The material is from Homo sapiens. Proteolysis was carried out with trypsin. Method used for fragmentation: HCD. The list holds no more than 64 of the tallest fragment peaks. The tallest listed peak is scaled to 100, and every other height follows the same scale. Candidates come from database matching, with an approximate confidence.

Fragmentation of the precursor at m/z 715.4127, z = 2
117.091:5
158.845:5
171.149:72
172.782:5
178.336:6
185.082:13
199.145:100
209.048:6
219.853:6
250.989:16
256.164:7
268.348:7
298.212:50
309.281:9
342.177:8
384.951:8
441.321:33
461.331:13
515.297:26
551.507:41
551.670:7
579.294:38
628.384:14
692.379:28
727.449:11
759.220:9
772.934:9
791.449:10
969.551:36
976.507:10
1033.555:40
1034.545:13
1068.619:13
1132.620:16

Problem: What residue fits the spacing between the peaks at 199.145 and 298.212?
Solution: For a gap of 99.067, the match is valine (V), with residue mass 99.068.

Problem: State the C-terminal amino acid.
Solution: Residue: arginine (R).

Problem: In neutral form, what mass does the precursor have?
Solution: The value is 1428.811 Da, the product of (m/z − 1.00728) and 2.

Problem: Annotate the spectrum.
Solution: a2 171.15; b2 199.15; int(VVG) 256.16; b3 298.21; int(VGGQ) 342.18; y5-CH4SO 515.30; y5 579.29; y6-CH4SO 628.38; y6 692.38; y7-CH4SO 727.45; y7 791.45; y10-CH4SO 969.55; y10 1033.56; y11-CH4SO 1068.62; y11 1132.62

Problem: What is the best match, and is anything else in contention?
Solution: VVVVGGQVIGSM(ox)LR, 99%